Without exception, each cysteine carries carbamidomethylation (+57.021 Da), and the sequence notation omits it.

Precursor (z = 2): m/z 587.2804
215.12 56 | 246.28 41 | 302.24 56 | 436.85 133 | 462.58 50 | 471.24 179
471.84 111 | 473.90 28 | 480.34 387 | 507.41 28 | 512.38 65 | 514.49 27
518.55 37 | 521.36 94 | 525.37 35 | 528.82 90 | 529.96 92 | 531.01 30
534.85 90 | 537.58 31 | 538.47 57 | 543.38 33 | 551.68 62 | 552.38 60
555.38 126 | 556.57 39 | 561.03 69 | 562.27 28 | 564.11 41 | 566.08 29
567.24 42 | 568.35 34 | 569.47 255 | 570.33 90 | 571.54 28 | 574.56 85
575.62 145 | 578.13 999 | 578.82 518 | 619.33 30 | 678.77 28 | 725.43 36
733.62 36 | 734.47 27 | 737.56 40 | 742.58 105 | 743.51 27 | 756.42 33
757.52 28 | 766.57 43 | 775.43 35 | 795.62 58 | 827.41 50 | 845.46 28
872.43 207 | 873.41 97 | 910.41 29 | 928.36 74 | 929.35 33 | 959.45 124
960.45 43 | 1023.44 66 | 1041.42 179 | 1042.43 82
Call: VDSPGYHATLN (confidence 99%)
Modified residues: none
Monoisotopic mass: 1172.5462 Da
Matched intensity: 55%
Backbone bonds with an ion: 8 of 10
Measured neutral mass: 1172.546 Da
Specificity: one end was not made by the enzyme
Annotated peaks:
578.13,parent-H2O++
480.34,y(9)++
872.43,y(8)+
1041.42,b(10)+
471.24,y(9)-H2O++
436.85,y(8)++
555.38,y(5)+
959.45,y(9)+
873.41,y(8)+ M+1
521.36,b(10)++
528.82,y(10)-H2O++
1042.43,b(10)+ M+1
928.36,b(9)+
1023.44,b(10)-H2O+
215.12,b(2)+
302.24,b(3)+
827.41,b(8)+
960.45,y(9)+ M+1
246.28,y(2)+
556.57,y(5)+ M+1
775.43,y(7)+
929.35,b(9)+ M+1
756.42,b(7)+
619.33,b(6)+
910.41,b(9)-H2O+

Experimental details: The sample was sourced from Magallana gigas. The sample: material: gill mitochondria; extract: phosphoprotein-enriched mitochondrial proteins. Enzyme used for proteolysis: trypsin. These are CID spectra. The fragment scans are low resolution (about ±0.5 m/z).